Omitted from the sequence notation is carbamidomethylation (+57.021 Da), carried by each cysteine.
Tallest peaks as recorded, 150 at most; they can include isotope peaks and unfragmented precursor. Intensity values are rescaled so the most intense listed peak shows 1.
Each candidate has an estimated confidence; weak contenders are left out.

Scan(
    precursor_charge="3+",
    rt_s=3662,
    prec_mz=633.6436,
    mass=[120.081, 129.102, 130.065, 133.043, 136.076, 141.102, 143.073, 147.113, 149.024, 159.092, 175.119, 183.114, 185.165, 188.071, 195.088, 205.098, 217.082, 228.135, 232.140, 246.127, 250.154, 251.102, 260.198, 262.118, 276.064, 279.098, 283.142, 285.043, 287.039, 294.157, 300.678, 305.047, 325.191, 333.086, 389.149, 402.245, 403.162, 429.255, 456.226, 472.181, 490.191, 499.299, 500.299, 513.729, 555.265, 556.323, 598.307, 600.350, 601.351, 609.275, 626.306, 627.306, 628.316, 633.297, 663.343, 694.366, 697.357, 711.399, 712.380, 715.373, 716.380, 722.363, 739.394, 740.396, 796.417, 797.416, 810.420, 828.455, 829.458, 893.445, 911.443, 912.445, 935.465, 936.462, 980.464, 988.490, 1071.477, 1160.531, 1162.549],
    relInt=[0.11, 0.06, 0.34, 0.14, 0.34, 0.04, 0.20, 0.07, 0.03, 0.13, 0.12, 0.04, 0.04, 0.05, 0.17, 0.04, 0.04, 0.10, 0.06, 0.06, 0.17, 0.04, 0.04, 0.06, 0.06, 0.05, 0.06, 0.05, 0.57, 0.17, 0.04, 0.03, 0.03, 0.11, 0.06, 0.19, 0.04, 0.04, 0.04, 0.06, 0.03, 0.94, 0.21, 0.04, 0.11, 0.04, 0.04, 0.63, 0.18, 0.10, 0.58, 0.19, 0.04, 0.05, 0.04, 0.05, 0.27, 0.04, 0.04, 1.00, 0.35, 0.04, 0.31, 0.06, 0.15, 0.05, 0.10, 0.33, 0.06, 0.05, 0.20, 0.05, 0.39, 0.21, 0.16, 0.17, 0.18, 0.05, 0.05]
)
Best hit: GHVFNALGDCLDTPGLGR
Probability: 0.99
Mods: only the fixed ones | Elemental formula: C81H127N25O26S | Calculated mass: 1897.9105 Da | Mass error: -0.8 ppm | Explained intensity: 69% | Measured neutral mass: 1897.909 Da
Ion assignments: 120.081 is imm. F | 133.043 is imm. C(cam) | 175.119 is y(1) | 195.088 is b(2) | 217.082 is internal DT | 228.135 is internal GLG | 232.140 is y(2) | 250.154 is y(5) 2+ | 262.118 is internal FN | 276.064 is internal DC | 294.157 is b(3) | 300.678 is y(6) 2+ | 325.191 is internal PGLG | 333.086 is internal GDC | 389.149 is internal DCL | 402.245 is y(4) | 456.226 is b(9) 2+ | 499.299 is y(5) | 500.299 is y(5) isotope | 555.265 is b(5) | 598.307 is a(6) | 600.350 is y(6) | 601.351 is y(6) isotope | 609.275 is b(6)-NH3 | 626.306 is b(6) | 627.306 is b(6) isotope | 697.357 is y(7)-H2O | 711.399 is a(7) | 715.373 is y(7) | 716.380 is y(7) isotope | 722.363 is b(7)-NH3 | 739.394 is b(7) | 740.396 is b(7) isotope | 796.417 is b(8) | 797.416 is b(8) isotope | 828.455 is y(8) | 829.458 is y(8) isotope | 893.445 is b(9)-H2O | 911.443 is b(9) | 912.445 is b(9) isotope | 988.490 is y(9) | 1071.477 is b(10) | 1160.531 is y(11)

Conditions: Digestion enzyme: trypsin. How were the spectra acquired? On Q Exactive, using HCD.